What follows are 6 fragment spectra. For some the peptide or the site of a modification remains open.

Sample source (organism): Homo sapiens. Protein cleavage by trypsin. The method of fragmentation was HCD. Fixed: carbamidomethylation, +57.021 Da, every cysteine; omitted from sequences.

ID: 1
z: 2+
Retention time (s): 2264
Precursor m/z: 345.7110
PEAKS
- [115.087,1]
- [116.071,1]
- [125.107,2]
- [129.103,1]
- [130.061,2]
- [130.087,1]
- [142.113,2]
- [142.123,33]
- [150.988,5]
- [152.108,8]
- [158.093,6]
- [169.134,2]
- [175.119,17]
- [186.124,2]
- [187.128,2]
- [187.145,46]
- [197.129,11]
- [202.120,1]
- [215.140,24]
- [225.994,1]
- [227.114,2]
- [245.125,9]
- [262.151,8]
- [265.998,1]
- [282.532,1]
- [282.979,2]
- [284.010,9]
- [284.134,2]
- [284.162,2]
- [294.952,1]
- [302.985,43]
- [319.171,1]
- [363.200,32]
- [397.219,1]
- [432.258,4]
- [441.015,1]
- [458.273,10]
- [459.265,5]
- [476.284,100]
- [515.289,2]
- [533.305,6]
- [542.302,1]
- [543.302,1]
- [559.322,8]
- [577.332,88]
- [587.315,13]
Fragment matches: 175.12 [y1 +R], 262.15 [y2 +S], 363.20 [y3 +T], 476.28 [y4 +L], 577.33 [y5 +T], 215.14 [b2 +IT], 158.09 [y1-NH3], 245.13 [y2-NH3], 458.27 [y4-H2O], 559.32 [y5-H2O], 197.13 [b2-H2O], 187.15 [a2]
Candidate sequences: {"ITLTSR": 0.65, "LTLTSR": 0.25}
I/L variants: identical fragment masses.

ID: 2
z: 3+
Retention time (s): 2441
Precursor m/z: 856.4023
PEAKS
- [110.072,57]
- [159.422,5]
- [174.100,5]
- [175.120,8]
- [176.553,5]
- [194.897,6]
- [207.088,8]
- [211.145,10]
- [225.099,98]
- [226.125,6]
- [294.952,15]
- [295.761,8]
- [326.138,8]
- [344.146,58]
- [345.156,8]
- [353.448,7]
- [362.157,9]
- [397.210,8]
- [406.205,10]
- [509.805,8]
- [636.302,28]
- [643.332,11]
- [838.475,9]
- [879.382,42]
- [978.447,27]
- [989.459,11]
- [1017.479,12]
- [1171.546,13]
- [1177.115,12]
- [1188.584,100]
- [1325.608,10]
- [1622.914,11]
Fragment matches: 175.12 [y1 +R], 406.21 [y4 +GSS], 636.30 [y6 +TE], 879.38 [y8 +NE], 978.45 [y9 +V], 1188.58 [y11 +PL], 1171.55 [y21++], 225.10 [b2 +SH], 362.16 [b3 +H], 207.09 [b2-H2O], 344.15 [b3-H2O], 211.15 [internal-PL], 110.07 [immonium H]
Candidate sequences: {"SHHSISSQTFEHPLVNETEGSSR with an M+1 precursor": 0.90}

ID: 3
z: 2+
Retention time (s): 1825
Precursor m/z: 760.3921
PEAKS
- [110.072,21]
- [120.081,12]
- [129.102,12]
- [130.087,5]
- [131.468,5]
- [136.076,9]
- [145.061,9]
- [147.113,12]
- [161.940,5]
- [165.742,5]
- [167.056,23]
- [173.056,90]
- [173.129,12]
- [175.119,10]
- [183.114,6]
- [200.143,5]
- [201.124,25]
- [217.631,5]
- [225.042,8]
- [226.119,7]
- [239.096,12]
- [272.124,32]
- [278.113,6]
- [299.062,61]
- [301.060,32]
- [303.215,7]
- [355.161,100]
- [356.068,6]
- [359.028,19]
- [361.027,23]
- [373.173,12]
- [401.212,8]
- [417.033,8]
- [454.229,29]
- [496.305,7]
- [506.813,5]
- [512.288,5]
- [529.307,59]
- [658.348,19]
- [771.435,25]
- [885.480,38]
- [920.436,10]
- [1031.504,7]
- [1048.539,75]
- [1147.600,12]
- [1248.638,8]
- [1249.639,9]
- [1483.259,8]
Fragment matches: 147.11 [y1 +K], 303.22 [y2 +R], 529.31 [y4 +PE], 658.35 [y5 +E], 771.44 [y6 +L], 885.48 [y7 +N], 1048.54 [y8 +Y], 1147.60 [y9 +V], 1248.64 [y10 +T], 173.06 [b1 +[Carbamyl]-E], 272.12 [b2 +V], 373.17 [b3 +T], 129.10 [y1-H2O], 130.09 [y1-NH3], 512.29 [y4-NH3], 1031.50 [y8-NH3], 355.16 [b3-H2O], 454.23 [b4-H2O], 145.06 [a1], 173.13 [internal-VT-CO], 183.11 [internal-VT-H2O], 201.12 [internal-VT], 278.11 [internal-YN], 136.08 [immonium Y], 1249.64 [y10 iso1]
Candidate sequences: {"[Carbamyl]-EVTVYNLEPERK": 0.99}

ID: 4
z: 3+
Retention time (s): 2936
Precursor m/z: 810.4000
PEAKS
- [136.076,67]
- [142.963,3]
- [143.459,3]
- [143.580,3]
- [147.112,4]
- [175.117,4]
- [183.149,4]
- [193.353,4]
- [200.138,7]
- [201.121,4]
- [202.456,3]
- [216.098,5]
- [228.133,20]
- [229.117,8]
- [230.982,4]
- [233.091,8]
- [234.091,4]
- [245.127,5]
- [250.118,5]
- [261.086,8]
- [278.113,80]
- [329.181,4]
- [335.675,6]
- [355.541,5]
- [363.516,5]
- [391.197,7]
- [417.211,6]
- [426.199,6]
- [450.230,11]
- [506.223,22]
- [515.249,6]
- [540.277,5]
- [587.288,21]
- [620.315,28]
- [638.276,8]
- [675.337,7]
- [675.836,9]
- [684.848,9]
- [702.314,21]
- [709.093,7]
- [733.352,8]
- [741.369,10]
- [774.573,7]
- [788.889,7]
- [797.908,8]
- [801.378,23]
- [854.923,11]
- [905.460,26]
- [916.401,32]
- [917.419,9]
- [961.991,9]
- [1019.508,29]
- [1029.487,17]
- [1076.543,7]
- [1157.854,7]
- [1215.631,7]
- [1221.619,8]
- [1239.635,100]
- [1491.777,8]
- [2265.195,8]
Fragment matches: 175.12 [y1 +R], 450.23 [y4 +TSS], 587.29 [y5 +H], 702.31 [y6 +D], 801.38 [y7 +V], 916.40 [y8 +D], 1029.49 [y9 +L], 515.25 [y9++], 1239.64 [y11 +PL], 620.32 [y11++], 741.37 [y13++ +NQ], 797.91 [y14++ +L], 854.92 [y15++ +N], 905.46 [y16++ +T], 961.99 [y17++ +L], 1019.51 [y18++ +D], 278.11 [b2 +YN], 391.20 [b3 +L], 506.22 [b4 +D], 245.13 [y2-NH3], 1221.62 [y11-H2O], 675.34 [y12-H2O++], 675.84 [y12-NH3++], 261.09 [b2-NH3], 250.12 [a2], 200.14 [internal-NL-CO], 201.12 [internal-LD-CO], 216.10 [internal-TN], 228.13 [internal-NL], 229.12 [internal-LD], 329.18 [internal-LTN], 136.08 [immonium Y]
Candidate sequences: {"YNLDLTNLNQPLLDVDHTSSR with an M+1 precursor": 0.90}

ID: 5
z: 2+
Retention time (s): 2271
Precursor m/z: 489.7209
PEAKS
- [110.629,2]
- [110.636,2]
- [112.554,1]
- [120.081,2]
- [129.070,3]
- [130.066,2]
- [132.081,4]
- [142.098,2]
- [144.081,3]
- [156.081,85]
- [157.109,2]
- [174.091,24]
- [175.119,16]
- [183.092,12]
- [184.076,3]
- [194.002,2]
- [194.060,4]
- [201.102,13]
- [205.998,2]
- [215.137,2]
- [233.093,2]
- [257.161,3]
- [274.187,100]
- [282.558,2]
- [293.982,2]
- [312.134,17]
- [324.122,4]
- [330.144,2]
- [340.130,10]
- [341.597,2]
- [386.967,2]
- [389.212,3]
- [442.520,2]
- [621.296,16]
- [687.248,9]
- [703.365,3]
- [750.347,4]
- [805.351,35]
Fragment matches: 175.12 [y1 +R], 274.19 [y2 +V], 389.21 [y3 +D], 621.30 [y5 +TM], 750.35 [y6 +E], 157.11 [y1-H2O], 257.16 [y2-NH3], 340.13 [b2-H2O], 687.25 [b5-H2O], 201.10 [a1], 330.14 [a2]
Candidate sequences: {"[Acetyl]-WETMDVR": 0.99}

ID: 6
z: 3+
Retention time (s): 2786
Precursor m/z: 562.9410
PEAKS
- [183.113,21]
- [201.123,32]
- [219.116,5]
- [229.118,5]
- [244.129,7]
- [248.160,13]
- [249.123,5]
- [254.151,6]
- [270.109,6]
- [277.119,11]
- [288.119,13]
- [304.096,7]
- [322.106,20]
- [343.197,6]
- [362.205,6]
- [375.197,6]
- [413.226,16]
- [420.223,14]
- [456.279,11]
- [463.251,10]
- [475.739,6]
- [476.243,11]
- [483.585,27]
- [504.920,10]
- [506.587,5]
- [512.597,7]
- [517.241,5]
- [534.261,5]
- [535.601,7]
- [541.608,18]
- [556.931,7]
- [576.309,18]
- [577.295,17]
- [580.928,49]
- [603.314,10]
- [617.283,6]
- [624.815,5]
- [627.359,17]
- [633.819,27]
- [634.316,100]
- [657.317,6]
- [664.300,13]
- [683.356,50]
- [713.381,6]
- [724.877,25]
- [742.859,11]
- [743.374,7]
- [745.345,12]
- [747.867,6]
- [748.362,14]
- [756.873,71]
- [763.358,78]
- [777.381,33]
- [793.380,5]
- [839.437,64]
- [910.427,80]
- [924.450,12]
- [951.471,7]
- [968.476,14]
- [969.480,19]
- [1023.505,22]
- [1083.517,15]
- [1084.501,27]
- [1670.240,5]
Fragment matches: 248.16 [y2 +TK], 362.21 [y3 +N], 463.25 [y4 +T], 577.30 [y5 +N], 634.32 [y6 +G], 763.36 [y7 +E], 910.43 [y8 +F], 1023.51 [y9 +I], 576.31 [y10++ +K], 633.82 [y11++ +D], 683.36 [y12++ +V], 756.87 [y13++ +M[Oxidation]], 504.92 [y13+++], 322.11 [b3 +SSM[Oxidation]], 664.30 [b6 +VDK], 777.38 [b7 +I], 924.45 [b8 +F], 617.28 [y6-NH3], 745.35 [y7-H2O], 624.82 [y11-H2O++], 724.88 [y13-CH4SO++], 747.87 [y13-H2O++], 748.36 [y13-NH3++], 304.10 [b3-H2O], 713.38 [b7-CH4SO], 541.61 [precursor-CH4SO+++], 556.93 [precursor-H2O+++], 244.13 [internal-DK], 249.12 [internal-FE-CO], 277.12 [internal-FE], 343.20 [internal-VDK], 456.28 [internal-VDKI]
Candidate sequences: {"SSM[Oxidation]VDKIFEGNTNTK": 0.99}